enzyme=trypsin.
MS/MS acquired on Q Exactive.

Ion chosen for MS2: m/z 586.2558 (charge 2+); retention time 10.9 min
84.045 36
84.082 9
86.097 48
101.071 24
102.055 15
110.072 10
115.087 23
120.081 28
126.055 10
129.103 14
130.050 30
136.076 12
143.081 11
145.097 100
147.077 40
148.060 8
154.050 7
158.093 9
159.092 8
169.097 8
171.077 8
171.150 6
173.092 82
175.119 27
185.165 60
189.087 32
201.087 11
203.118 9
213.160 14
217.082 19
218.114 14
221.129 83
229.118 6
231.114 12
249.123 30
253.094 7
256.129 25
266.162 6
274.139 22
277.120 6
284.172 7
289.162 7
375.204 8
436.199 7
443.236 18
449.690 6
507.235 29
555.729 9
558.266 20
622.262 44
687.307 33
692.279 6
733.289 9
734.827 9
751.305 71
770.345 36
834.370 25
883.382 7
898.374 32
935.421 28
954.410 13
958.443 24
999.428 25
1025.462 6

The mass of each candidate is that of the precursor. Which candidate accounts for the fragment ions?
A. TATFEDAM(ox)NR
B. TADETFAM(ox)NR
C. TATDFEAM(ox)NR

A. In terms of matched b and y ions, the counts are 11 for A, 6 for B and 9 for C.

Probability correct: 99%
Identified fragments:
  175.119 y1
  289.162 y2
  436.199 y3
  507.235 y4
  622.262 y5
  751.305 y6
  898.374 y7
  449.690 y7++
  999.428 y8
  173.092 b2
  274.139 b3
  158.093 y1-NH3
  443.236 y4-CH4SO
  558.266 y5-CH4SO
  687.307 y6-CH4SO
  733.289 y6-H2O
  935.421 y8-CH4SO
  256.129 b3-H2O
  145.097 a2
  84.045 imm. E-H2O
  102.055 imm. E
  120.081 imm. F